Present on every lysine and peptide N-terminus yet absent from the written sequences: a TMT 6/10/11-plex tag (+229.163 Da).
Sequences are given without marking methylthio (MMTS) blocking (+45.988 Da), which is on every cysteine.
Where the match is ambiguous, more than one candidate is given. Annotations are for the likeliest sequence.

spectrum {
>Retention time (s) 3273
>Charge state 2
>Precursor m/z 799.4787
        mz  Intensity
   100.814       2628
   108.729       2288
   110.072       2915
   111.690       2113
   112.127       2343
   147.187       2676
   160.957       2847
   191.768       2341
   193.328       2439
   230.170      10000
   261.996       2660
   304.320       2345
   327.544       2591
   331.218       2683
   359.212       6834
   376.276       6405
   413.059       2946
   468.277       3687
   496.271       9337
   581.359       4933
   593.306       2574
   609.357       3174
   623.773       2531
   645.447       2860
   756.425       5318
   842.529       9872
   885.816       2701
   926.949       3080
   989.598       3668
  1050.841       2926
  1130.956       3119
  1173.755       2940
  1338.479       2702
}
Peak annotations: 110.072 -> immonium H, 230.170 -> cleaved tag, 331.218 -> a1, 359.212 -> b1, 376.276 -> y1, 468.277 -> a2, 496.271 -> b2, 581.359 -> a3, 609.357 -> b3, 756.425 -> b4, 842.529 -> y6, 989.598 -> y7
Peptide call: EHLFPAAQVK 0.98
PTMs: only the fixed ones; Theoretical neutral mass: 1596.9394 Da; Mass error: +2.2 ppm; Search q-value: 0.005; Taxon: Oryctolagus cuniculus

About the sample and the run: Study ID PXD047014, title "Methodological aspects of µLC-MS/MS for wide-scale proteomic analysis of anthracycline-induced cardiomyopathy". Sample species: Oryctolagus cuniculus. Conditions of this sample: strain: New Zealand White; material: left ventricular myocardium; tmt channels: daunorubicin-treated and saline control, 3 animals each. Proteins were subjected to digestion with trypsin. Which instrument and fragmentation? Q Exactive and HCD.